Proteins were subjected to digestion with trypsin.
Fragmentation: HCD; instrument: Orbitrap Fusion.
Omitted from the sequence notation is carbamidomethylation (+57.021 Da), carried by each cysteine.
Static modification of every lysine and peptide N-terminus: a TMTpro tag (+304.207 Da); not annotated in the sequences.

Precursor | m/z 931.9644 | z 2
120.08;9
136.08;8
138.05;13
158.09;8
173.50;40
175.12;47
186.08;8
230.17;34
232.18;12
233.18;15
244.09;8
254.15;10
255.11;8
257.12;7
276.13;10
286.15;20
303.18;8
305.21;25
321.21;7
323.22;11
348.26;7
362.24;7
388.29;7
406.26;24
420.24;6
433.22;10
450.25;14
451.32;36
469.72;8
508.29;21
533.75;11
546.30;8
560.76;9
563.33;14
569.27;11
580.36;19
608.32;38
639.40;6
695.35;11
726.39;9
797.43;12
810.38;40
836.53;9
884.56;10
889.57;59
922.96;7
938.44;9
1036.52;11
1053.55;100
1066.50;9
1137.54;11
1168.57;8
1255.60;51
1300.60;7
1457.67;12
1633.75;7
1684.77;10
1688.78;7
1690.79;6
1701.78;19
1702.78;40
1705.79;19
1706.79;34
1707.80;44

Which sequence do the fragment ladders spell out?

The precursor at m/z 931.9644 with charge 2+ has a neutral mass of 1861.914 Da.

The y series is read from the C-terminus and starts from water plus a proton (19.018):
y1 175.12: +156.10 = R
y2 303.18: +128.06 = Q
y3 450.25: +147.07 = F
y4 563.33: +113.08 = L/I
y5 726.39: +163.06 = Y
y6 797.43: +71.04 = A
y8 1053.55: +256.12 = a mass that would fit Q + Q
y9 1168.57: +115.02 = D
y10 1255.60: +87.03 = S
y12 1457.67: +202.07 = a gap (could be A + M, or D + S, in either order)
The last y ion falls 405.25 short of MH+, which corresponds to T with the terminal +304.21

b series, read from the N-terminus, beginning at a proton (1.007):
b1 406.26: +405.25 = T with the terminal +304.21
b3 608.32: +202.06 = a gap (could be A + M, or D + S, in either order)
b4 695.35: +87.03 = S
b5 810.38: +115.03 = D
b6 938.44: +128.06 = Q
b7 1066.50: +128.06 = Q
b8 1137.54: +71.04 = A
b9 1300.60: +163.06 = Y

Combined: T[gap 202.06]SDQQAYLFQR. These steps give only the mass of each gap. Any L could be I.

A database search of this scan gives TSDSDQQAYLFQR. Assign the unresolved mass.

202.06 = SD (calculated 202.059)
Total: 1861.913 Da calculated, 1861.914 Da from the precursor.

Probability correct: 0.99
Labelled peaks: 120.08 [immonium F]; 136.08 [immonium Y]; 158.09 [y(1)-17]; 175.12 [y(1)]; 244.09 [internal-DQ]; 257.12 [internal-QQ]; 276.13 [internal-FQ]; 286.15 [y(2)-17]; 303.18 [y(2)]; 305.21 [cleaved tag]; 406.26 [b(1)]; 433.22 [y(3)-17]; 450.25 [y(3)]; 546.30 [y(4)-17]; 563.33 [y(4)]; 608.32 [b(3)]; 695.35 [b(4)]; 726.39 [y(5)]; 797.43 [y(6)]; 810.38 [b(5)]; 922.96 [prec-18^2]; 938.44 [b(6)]; 1036.52 [y(8)-17]; 1053.55 [y(8)]; 1066.50 [b(7)]; 1137.54 [b(8)]; 1168.57 [y(9)]; 1255.60 [y(10)]; 1300.60 [b(9)]; 1457.67 [y(12)]